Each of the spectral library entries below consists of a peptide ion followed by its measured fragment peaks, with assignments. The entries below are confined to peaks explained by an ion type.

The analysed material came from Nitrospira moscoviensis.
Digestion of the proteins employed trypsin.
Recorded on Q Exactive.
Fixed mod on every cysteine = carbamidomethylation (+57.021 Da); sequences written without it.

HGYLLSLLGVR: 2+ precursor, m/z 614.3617
(86.097,36.6) <imm L/I>
(110.071,100.0) <imm H>
(136.075,4.9) <imm Y>
(158.092,3.6) <y1-NH3+>
(167.092,10.0) <a2+>
(175.118,18.5) <y1+>
(195.087,50.0) <b2+>
(314.179,2.8) <y3-NH3+>
(331.207,3.2) <y3+>
(340.139,15.7) <b3-H2O+>
(358.148,19.2) <b3+>
(427.263,2.7) <y4-NH3+>
(471.233,5.8) <b4+>
(605.351,4.7) <parent-H2O++>
(644.404,14.2) <y6+>
(757.489,16.0) <y7+>
(870.572,14.7) <y8+>
(1033.633,17.5) <y9+>
(1090.656,31.9) <y10+>
Estimated confidence: very high

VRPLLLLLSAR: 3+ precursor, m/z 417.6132
(120.081,59.8) <b2-NH3++>
(175.118,76.2) <y1+>
(333.186,100.0) <y3+>
(446.269,68.8) <y4+>
(551.399,46.4) <a5+>
(559.349,60.3) <y5+>
(579.391,79.0) <b5+>
(664.480,49.0) <a6+>
(692.477,72.0) <b6+>
Estimated confidence: very high

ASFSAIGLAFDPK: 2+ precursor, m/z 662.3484
(120.080,100.0) <imm F>
(129.101,16.8) <y1-H2O+>
(130.086,4.2) <y1-NH3+>
(131.081,7.4) <a2+>
(143.117,20.5) <internal IG-CO>
(147.112,14.0) <y1+>
(159.076,9.8) <b2+>
(171.112,6.1) <internal IG>
(207.111,8.7) <internal SF-CO>
(217.096,7.1) <internal SF-H2O>
(226.154,10.3) <y2-H2O+>
(235.106,9.7) <internal SF>
(242.149,8.7) <internal AIG>
(244.164,92.6) <y2+>
(288.133,20.6) <b3-H2O+>
(304.127,4.2) <internal SFS-H2O>
(322.139,5.6) <internal SFS>
(334.139,5.1) <internal AFD>
(359.191,6.0) <y3+>
(375.164,10.3) <b4-H2O+>
(446.196,4.6) <b5-H2O+>
(577.295,7.9) <b6+>
(690.372,4.6) <y6+>
(747.398,24.2) <b8+>
Estimated confidence: very high

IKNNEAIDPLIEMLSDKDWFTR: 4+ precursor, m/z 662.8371
(183.149,100.0) <internal PL-CO>
(185.091,31.8) <internal DP-CO>
(199.179,32.1) <internal LI-CO>
(201.097,14.2) <internal NN-CO>
(201.123,19.7) <internal LS>
(211.143,86.2) <internal PL>
(213.086,23.6) <internal DP>
(215.138,26.3) <internal IE-CO>
(227.175,21.3) <internal LI>
(229.093,12.2) <internal NN>
(229.117,20.4) <internal ID>
(233.095,21.6) <internal EM-CO>
(243.132,74.6) <internal IE>
(261.089,21.7) <internal EM>
(276.163,16.5) <y2+>
(324.226,19.0) <internal PLI>
(326.171,40.0) <internal IDP>
(356.219,21.2) <internal LIE>
(358.135,17.3) <internal NNE>
(374.174,25.7) <internal IEM>
(423.234,28.1) <y3+>
(429.172,25.5) <internal NNEA>
(453.269,22.1) <internal PLIE>
(527.750,16.0) <y8++>
(584.294,41.7) <y9++>
(599.311,14.2) <b5+>
(609.312,87.4) <y4+>
(649.809,53.4) <y10++>
(653.326,22.2) <b6-NH3+>
(670.350,62.0) <b6+>
(705.333,27.6) <y11-H2O++>
(714.330,45.3) <y11++>
(724.336,44.4) <y5+>
(770.874,60.1) <y12++>
(783.428,18.9) <b7+>
(827.419,11.3) <y13++>
(827.914,15.5) <y13++ isotope>
(852.430,62.8) <y6+>
(875.944,32.0) <y14++>
(898.461,38.5) <b8+>
(933.452,12.5) <y15++>
(967.462,29.5) <y7+>
(1054.488,96.2) <y8+>
(1167.567,35.2) <y9+>
(1298.616,36.7) <y10+>
(1427.636,33.6) <y11+>
Estimated confidence: very high

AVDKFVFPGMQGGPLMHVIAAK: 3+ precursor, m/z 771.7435
(171.112,46.5) <b2+>
(200.137,33.4) <y2-H2O+>
(201.123,47.5) <y2-NH3+>
(218.149,51.9) <y2+>
(268.165,50.3) <internal GPL>
(286.121,28.7) <internal PGM>
(289.186,84.9) <y3+>
(302.148,49.1) <internal FPG>
(402.269,73.2) <y4+>
(414.178,48.2) <internal PGMQ>
(490.282,26.8) <y9++>
(501.341,35.9) <y5+>
(543.293,37.5) <b5-H2O+>
(561.303,64.5) <b5+>
(578.313,29.1) <internal PLMHV>
(602.831,25.8) <y12-NH3++>
(638.399,49.4) <y6+>
(660.372,64.3) <b6+>
(753.898,51.3) <y15++>
(754.395,62.2) <y15++ isotope>
(769.434,33.2) <y7+>
(807.438,100.0) <b7+>
(882.519,24.6) <y8+>
(961.509,49.6) <b9+>
(979.574,50.8) <y9+>
(1092.533,25.1) <b10+>
(1093.620,83.6) <y11+>
(1204.647,32.3) <y12-NH3+>
(1409.738,32.6) <y14+>
Estimated confidence: very high